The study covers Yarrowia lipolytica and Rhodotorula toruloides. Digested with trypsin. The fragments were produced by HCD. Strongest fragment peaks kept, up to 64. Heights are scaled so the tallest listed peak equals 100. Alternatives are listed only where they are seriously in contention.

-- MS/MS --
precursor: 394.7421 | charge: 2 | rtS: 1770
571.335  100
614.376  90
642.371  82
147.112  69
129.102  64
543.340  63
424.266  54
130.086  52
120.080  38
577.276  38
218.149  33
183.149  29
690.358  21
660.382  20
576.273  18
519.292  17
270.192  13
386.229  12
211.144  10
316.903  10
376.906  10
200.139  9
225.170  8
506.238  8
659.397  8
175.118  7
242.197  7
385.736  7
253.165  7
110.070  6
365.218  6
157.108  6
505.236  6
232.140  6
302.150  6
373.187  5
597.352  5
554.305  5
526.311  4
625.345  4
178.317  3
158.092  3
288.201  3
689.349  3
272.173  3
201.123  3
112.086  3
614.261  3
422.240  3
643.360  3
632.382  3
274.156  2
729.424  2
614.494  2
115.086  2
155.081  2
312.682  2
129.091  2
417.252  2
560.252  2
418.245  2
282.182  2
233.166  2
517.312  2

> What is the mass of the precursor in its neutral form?
Neutral mass = 2 × (m/z − 1.00728) = 787.470 Da.

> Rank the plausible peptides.
RLPGFAK
Confidence: 99%

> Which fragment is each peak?
mz,ion
147.112,y1
218.149,y2
365.218,y3
422.240,y4
519.292,y5
632.382,y6
270.192,b2
424.266,b4
571.335,b5
642.371,b6
129.102,y1-H2O
130.086,y1-NH3
200.139,y2-H2O
201.123,y2-NH3
253.165,b2-NH3
554.305,b5-NH3
625.345,b6-NH3
312.682,b6-H2O 2+
242.197,a2
543.340,a5
614.376,a6
385.736,prec-H2O 2+
386.229,prec-NH3 2+
155.081,int. PG
183.149,int. LP-CO
211.144,int. LP
302.150,int. PGF
373.187,int. PGFA
112.086,imm. R-NH3
120.080,imm. F

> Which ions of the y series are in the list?
y1, y2, y3, y4, y5 and y6.

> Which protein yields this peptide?
BY PROTMAP: gi|342318895|gb|EGU10851.1| putative Aif protein [Rhodotorula glutinis ATCC 204091] (FGENESH: predicted gene_15.162, A0A0K3CRB6, Rhodotorula toruloides), residues 532 to 538; number of other genes with the same peptide: 3.